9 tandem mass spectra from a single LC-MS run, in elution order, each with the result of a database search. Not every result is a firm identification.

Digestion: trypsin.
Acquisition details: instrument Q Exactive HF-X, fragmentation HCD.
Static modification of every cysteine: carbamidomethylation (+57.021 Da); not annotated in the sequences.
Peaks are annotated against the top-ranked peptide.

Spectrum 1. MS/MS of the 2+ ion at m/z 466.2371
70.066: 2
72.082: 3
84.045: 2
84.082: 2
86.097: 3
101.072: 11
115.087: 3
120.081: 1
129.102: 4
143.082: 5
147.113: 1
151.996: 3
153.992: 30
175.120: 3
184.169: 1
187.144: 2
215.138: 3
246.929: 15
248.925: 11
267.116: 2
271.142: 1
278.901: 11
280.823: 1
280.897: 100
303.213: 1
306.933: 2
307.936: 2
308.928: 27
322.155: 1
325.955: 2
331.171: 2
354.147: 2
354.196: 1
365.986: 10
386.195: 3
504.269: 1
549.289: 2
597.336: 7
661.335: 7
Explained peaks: 175.120 -> y(1) +R, 322.155 -> y(2) +M(+15.99), 661.335 -> y(5) +PEL, 331.171 -> y(5)^2, 143.082 -> b(2) +AA, 271.142 -> b(3) +Q, 597.336 -> y(5)-CH4SO, 386.195 -> y(6)-H2O^2, 115.087 -> a(2), 70.066 -> Imm-P, 84.045 -> Imm-E-H2O, 86.097 -> Imm-L/I, 101.072 -> Imm-Q
Rank 1: AAQPELM(+15.99)R - 90%
Precursor mass error: +0.4 ppm

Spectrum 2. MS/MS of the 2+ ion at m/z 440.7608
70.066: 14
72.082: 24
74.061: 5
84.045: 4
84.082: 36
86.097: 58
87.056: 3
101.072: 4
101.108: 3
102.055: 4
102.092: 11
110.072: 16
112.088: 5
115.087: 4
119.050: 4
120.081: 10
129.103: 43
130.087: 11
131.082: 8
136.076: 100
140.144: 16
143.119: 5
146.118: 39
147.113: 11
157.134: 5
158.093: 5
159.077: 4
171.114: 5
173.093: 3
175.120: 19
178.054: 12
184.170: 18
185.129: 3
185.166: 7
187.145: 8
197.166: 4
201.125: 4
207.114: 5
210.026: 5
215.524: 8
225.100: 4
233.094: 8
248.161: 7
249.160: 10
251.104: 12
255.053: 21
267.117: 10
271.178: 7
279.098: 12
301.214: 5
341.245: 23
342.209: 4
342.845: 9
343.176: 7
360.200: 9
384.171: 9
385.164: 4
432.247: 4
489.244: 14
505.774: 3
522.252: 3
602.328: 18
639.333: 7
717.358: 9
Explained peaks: 147.113 -> y(1) +K, 248.161 -> y(2) +T, 639.333 -> y(5) +LDY, 129.103 -> y(1)-H2O, 130.087 -> y(1)-NH3, 101.108 -> a(1), 432.247 -> precursor-NH3^2, 74.061 -> Imm-T, 84.082 -> Imm-K-NH3, 86.097 -> Imm-L/I, 136.076 -> Imm-Y
Rank 1: KLLDYTK - 90%
Precursor mass error: +0.5 ppm
Apparently also in the isolation window: YDIEQGR/2 at m/z 440.71, with 175.120 -> y(1), 279.098 -> b(2), 360.200 -> y(3), 489.244 -> y(4), 602.328 -> y(5), 717.358 -> y(6)

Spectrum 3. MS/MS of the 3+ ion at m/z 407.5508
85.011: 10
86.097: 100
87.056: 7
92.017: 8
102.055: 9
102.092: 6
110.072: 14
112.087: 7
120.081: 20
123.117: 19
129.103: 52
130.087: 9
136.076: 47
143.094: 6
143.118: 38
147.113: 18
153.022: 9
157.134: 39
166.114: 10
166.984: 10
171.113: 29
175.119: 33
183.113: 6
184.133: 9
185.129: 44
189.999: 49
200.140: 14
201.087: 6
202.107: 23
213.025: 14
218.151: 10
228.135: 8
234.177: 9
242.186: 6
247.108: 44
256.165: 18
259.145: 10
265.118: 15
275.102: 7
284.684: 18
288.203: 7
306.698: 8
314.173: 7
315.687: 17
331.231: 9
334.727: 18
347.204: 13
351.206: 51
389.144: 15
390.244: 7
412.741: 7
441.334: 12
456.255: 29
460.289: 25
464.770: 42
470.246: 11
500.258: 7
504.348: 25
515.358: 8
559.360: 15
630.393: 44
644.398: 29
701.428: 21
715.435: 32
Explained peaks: 175.119 -> y(1) +R, 166.114 -> y(2)^2 +R, 259.145 -> y(4)^2 +GE, 315.687 -> y(5)^2 +L, 351.206 -> y(6)^2 +A, 464.770 -> y(8)^2 +NL, 500.258 -> y(4)-NH3, 456.255 -> y(8)-NH3^2, 275.102 -> b(2)-H2O, 389.144 -> b(3)-H2O, 102.055 -> a(1), 265.118 -> a(2), 86.097 -> Imm-L/I, 87.056 -> Imm-N, 112.087 -> Imm-R-NH3, 136.076 -> Imm-Y
Rank 1: EYNLALGERR - 95%
Precursor mass error: -0.3 ppm

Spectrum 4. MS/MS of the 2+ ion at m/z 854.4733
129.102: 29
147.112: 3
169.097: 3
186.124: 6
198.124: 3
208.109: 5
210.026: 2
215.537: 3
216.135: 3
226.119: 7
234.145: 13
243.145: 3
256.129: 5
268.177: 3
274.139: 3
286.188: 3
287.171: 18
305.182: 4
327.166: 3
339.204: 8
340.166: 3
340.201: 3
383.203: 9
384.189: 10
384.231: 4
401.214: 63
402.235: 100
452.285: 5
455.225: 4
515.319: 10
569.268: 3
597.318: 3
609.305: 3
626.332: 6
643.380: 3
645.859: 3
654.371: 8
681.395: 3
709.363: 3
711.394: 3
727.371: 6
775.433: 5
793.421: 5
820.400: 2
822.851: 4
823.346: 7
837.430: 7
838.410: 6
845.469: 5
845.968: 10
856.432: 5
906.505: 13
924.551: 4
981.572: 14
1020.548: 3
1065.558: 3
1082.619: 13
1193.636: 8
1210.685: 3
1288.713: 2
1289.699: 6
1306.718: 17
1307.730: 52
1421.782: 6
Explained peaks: 643.380 -> y(6), 924.551 -> y(9) +APL, 981.572 -> y(10) +G, 1082.619 -> y(11) +T, 1210.685 -> y(12) +Q, 1307.730 -> y(13) +P, 654.371 -> y(13)^2, 1421.782 -> y(14) +N, 711.394 -> y(14)^2, 775.433 -> y(15)^2 +K, 287.171 -> b(3) +TGK, 401.214 -> b(4) +N, 626.332 -> b(6) +PQ, 727.371 -> b(7) +T, 1065.558 -> b(11), 1193.636 -> y(12)-NH3, 597.318 -> y(12)-NH3^2, 1289.699 -> y(13)-H2O, 645.859 -> y(13)-NH3^2, 383.203 -> b(4)-H2O, 384.189 -> b(4)-NH3, 609.305 -> b(6)-NH3, 709.363 -> b(7)-H2O, 837.430 -> b(9)-H2O, 838.410 -> b(9)-NH3, 845.469 -> precursor-H2O^2, 845.968 -> precursor-NH3^2, 169.097 -> internal AP, 186.124 -> internal GK, 198.124 -> internal PQ-CO, 226.119 -> internal PQ, 243.145 -> internal KN, 256.129 -> internal PAS, 327.166 -> internal PQT, 339.204 -> internal GAPL, 455.225 -> internal PQTGA
Rank 1: TGKNPQTGAPLNIPASK(+14.02) - 80% / something unlisted - 20%

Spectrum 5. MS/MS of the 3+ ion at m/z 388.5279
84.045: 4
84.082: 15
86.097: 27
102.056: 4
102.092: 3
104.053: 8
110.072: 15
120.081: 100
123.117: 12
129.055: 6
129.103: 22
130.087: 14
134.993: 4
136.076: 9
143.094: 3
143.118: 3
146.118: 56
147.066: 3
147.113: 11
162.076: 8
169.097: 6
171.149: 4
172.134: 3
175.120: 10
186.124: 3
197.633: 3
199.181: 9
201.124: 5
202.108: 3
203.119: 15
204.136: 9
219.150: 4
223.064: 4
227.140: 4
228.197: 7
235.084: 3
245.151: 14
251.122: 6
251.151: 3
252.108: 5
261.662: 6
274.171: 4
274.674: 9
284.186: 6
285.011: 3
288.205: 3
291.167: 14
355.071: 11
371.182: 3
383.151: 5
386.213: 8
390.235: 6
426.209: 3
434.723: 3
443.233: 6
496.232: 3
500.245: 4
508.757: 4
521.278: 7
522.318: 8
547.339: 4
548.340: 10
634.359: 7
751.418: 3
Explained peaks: 147.113 -> y(1) +K, 204.136 -> y(2) +G, 291.167 -> y(3) +S, 390.235 -> y(4) +V, 521.278 -> y(5) +M, 634.359 -> y(6) +L, 386.213 -> y(7)^2 +H, 443.233 -> y(8)^2 +N, 508.757 -> y(9)^2 +M, 129.103 -> y(1)-H2O, 130.087 -> y(1)-NH3, 186.124 -> y(2)-H2O, 434.723 -> y(8)-NH3^2, 500.245 -> y(9)-NH3^2, 251.122 -> a(2), 251.151 -> internal HL, 252.108 -> internal NH, 383.151 -> internal MNH, 496.232 -> internal MNHL, 84.082 -> Imm-K-NH3, 86.097 -> Imm-L/I, 104.053 -> Imm-M, 110.072 -> Imm-H, 120.081 -> Imm-F
Rank 1: FMNHLMVSGK - 99%
Precursor mass error: -0.7 ppm

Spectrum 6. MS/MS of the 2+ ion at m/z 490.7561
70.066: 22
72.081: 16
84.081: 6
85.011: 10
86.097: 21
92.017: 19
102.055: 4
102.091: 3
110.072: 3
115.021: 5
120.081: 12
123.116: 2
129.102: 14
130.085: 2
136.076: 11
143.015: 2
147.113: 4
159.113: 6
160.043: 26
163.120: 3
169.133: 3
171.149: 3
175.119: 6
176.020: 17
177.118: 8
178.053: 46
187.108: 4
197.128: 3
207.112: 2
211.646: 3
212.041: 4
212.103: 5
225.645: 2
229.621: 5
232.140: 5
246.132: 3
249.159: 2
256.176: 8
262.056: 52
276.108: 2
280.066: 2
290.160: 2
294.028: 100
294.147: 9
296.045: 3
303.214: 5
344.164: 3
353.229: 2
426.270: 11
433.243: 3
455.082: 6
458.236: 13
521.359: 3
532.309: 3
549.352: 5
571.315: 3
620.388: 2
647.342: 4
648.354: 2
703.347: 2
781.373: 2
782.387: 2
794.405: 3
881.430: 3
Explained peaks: 147.113 -> y(1) +K, 433.243 -> y(4) +TQG, 532.309 -> y(5) +V, 647.342 -> y(6) +D, 794.405 -> y(7) +F, 881.430 -> y(8) +S, 187.108 -> b(2) +VS, 129.102 -> y(1)-H2O, 130.085 -> y(1)-NH3, 159.113 -> a(2), 72.081 -> Imm-V, 84.081 -> Imm-K-NH3, 120.081 -> Imm-F
Rank 1: VSFDVTQGK - 90%
Precursor mass error: +0.2 ppm

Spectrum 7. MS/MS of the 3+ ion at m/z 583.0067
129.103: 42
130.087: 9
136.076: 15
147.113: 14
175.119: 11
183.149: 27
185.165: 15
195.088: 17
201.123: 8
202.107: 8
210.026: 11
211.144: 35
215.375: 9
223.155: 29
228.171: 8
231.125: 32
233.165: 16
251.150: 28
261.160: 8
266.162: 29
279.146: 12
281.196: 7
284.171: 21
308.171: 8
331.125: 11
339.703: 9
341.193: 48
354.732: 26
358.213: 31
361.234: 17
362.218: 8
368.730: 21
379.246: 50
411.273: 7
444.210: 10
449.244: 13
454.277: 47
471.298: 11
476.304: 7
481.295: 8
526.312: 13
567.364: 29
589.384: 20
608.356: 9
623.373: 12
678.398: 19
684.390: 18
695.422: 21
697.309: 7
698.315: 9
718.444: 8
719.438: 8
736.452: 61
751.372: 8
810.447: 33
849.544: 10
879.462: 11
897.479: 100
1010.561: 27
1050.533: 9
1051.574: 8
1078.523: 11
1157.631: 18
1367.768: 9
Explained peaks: 147.113 -> y(1) +K, 284.171 -> y(2) +H, 341.193 -> y(3) +G, 454.277 -> y(4) +I, 567.364 -> y(5) +I, 695.422 -> y(6) +Q, 810.447 -> y(7) +D, 897.479 -> y(8) +S, 449.244 -> y(8)^2, 1010.561 -> y(9) +I, 1157.631 -> y(10) +F, 1367.768 -> y(12) +PL, 684.390 -> y(12)^2, 266.162 -> b(2) +KH, 379.246 -> b(3) +I, 476.304 -> b(4) +P, 589.384 -> b(5) +L, 736.452 -> b(6) +F, 368.730 -> b(6)^2, 849.544 -> b(7) +I, 129.103 -> y(1)-H2O, 130.087 -> y(1)-NH3, 678.398 -> y(6)-NH3, 339.703 -> y(6)-NH3^2, 879.462 -> y(8)-H2O, 361.234 -> b(3)-H2O, 362.218 -> b(3)-NH3, 718.444 -> b(6)-H2O, 183.149 -> internal IP-CO, 195.088 -> internal GH, 201.123 -> internal IS, 211.144 -> internal IP, 223.155 -> internal HI-CO, 233.165 -> internal LF-CO, 251.150 -> internal HI, 261.160 -> internal LF, 308.171 -> internal IGH, 331.125 -> internal SDQ, 358.213 -> internal PLF, 444.210 -> internal ISDQ, 471.298 -> internal IPLF
Rank 1: KHIPLFISDQIIGHK with an M+1 precursor - 90%

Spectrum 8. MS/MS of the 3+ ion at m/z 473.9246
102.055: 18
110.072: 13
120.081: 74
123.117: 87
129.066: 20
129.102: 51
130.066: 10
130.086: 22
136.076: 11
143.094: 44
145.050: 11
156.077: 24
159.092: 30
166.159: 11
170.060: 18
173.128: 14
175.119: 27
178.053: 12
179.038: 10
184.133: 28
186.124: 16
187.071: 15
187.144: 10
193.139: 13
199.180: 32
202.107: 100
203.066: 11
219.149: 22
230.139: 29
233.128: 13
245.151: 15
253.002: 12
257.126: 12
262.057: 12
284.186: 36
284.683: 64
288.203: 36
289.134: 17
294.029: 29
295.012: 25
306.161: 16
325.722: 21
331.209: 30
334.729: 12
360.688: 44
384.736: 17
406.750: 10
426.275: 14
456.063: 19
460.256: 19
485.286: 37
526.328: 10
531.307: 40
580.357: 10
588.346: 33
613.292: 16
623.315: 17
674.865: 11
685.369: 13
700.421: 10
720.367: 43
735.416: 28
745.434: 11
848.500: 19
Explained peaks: 175.119 -> y(1) +R, 331.209 -> y(3) +GV, 588.346 -> y(6) +GSI, 735.416 -> y(7) +F, 848.500 -> y(8) +L, 674.865 -> y(13)^2, 129.066 -> b(2) +AG, 102.055 -> Imm-E, 120.081 -> Imm-F
Rank 1: AGEEGKLFGSIGVR - 99%
Precursor mass error: +0.1 ppm

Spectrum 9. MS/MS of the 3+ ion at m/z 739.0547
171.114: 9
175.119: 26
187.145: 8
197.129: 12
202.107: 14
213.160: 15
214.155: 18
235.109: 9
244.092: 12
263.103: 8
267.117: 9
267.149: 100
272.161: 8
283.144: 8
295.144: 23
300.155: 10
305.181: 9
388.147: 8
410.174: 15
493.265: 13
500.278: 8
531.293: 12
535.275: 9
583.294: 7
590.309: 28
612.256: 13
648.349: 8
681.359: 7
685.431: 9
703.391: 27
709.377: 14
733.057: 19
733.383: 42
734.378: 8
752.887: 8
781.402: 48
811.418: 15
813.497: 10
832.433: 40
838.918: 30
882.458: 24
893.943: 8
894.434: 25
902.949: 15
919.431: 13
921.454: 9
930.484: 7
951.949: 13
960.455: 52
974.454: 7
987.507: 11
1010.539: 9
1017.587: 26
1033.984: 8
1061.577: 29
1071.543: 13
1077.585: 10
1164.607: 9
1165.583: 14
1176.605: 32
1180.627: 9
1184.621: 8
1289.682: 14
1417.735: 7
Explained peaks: 305.181 -> y(3) +TGK, 535.275 -> y(5) +TE, 648.349 -> y(6) +I, 811.418 -> y(7) +Y, 882.458 -> y(8) +A, 1010.539 -> y(9) +K, 987.507 -> y(17)^2, 974.454 -> b(8)-NH3, 832.433 -> b(14)-NH3^2, 214.155 -> a(2), 733.057 -> precursor-H2O^3, 733.383 -> precursor-NH3^3
Rank 1: QIDYKDLDTLKAYITETGK - 90%
Precursor mass error: +0.1 ppm
Apparently also in the isolation window: FFDQDGSGAIDTKELGNIMR/3 at m/z 738.69, with 175.119 -> y(1), 295.144 -> b(2), 590.309 -> y(5), 703.391 -> y(6), 1061.577 -> y(9), 1176.605 -> y(10), 1289.682 -> y(11)